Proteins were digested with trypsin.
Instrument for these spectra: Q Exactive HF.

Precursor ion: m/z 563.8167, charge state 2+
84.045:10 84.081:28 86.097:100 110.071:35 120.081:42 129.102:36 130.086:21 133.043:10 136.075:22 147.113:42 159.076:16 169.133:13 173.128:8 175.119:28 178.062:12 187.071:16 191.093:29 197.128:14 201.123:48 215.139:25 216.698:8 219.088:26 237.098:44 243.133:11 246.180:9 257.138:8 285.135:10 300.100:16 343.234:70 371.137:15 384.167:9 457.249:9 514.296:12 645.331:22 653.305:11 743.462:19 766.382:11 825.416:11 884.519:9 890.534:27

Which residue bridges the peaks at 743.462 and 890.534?
The peaks are 147.072 apart, matching phenylalanine (F) with residue mass 147.068.

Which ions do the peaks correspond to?
m/z 84.081: Imm-K-NH3
m/z 86.097: Imm-L/I
m/z 110.071: Imm-H
m/z 120.081: Imm-F
m/z 129.102: y1-H2O
m/z 130.086: y1-NH3
m/z 147.113: y1
m/z 169.133: int(PV-CO)
m/z 173.128: int(SI-CO)
m/z 197.128: int(PV)
m/z 201.123: int(SI)
m/z 219.088: b2-H2O
m/z 237.098: b2
m/z 246.180: y2
m/z 257.138: int(HF-CO)
m/z 285.135: int(HF)
m/z 343.234: y3
m/z 384.167: b3
m/z 514.296: y9^2+
m/z 653.305: b6-H2O
m/z 743.462: y7
m/z 766.382: b7-H2O
m/z 890.534: y8

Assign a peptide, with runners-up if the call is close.
(+42.01)-GHFSISIPVK
Reliability: fairly confident, 85%
Alternatives: nothing close

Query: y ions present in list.
y1, y2, y3, y7, y8 and y9.

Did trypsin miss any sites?
No missed cleavages.